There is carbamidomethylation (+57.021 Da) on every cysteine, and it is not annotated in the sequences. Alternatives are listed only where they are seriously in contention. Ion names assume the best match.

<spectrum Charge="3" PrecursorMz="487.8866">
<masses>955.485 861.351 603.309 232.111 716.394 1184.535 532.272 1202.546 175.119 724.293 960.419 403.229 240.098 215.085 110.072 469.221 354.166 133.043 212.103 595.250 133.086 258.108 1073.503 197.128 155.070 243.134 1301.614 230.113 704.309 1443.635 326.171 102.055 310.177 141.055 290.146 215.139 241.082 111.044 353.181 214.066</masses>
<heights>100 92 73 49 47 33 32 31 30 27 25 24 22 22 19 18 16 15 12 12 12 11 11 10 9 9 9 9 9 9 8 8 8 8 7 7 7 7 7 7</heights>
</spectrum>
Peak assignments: y1 +R (175.119), y4 +EM[Dioxidation]Q (595.250), y5 +E (724.293), y6 +H (861.351), y7 +V (960.419), y8 +L (1073.503), y9 +E (1202.546), y10 +V (1301.614), y9-H2O (1184.535), a1 (133.043), a2 (232.111), internal EL-CO (215.139), internal EL (243.134), E immonium (102.055), H immonium (110.072)
Match: CVELVHEEM[Dioxidation]QR - 90%
Mods: dioxidation on M9
Molecular formula: C58H96N18O22S2
Calculated mass: 1460.6388 Da
Intensity explained: 43%
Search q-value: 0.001
Taxon: Homo sapiens
Neutral mass: 1460.638 Da

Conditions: The material is from Homo sapiens. Conditions of this sample: strain: U2OS; material: cell lysate pull-down (bound fraction); extract: nanotrap immunoprecipitation. Cleavage enzyme: trypsin. Instrument | Q Exactive HF. Peaks come from MaxQuant's processed lists, in which most multiply charged fragments are given as 1+.